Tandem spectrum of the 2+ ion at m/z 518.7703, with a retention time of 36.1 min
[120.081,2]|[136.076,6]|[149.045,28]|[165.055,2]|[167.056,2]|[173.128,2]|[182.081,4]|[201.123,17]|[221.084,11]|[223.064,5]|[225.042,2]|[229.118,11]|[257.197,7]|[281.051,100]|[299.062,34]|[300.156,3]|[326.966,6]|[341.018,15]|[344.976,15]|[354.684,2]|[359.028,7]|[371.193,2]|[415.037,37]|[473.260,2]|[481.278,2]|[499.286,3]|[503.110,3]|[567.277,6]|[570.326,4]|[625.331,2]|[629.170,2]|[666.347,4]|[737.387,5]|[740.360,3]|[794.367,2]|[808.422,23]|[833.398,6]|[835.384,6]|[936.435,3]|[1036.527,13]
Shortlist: {"VEAAVKEAGY": "near certain, 98%"}
Elemental formula: C46H73N11O16 | Precursor error: +2.3 ppm | Explained intensity: 23% | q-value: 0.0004 | From protein: Nicotinamide N-methyltransferase (NNMT, P40261) | Position in protein: 221-230 | Species: Homo sapiens | Measured neutral mass: 1035.526 Da | Residues whose order the peaks leave open: V1-E2, K6-G9
Matched peaks: Imm-Y (136.08) | y1+ (182.08) | a2+ (201.12) | b2+ (229.12) | b3+ (300.16) | b4+ (371.19) | y5+ (567.28) | y6+ (666.35) | y7+ (737.39) | y8+ (808.42) | parent+ (1036.53)

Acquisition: The sample under study is from Homo sapiens. Which protease was used? None; the peptides were measured undigested. Which instrument? Orbitrap Ascend.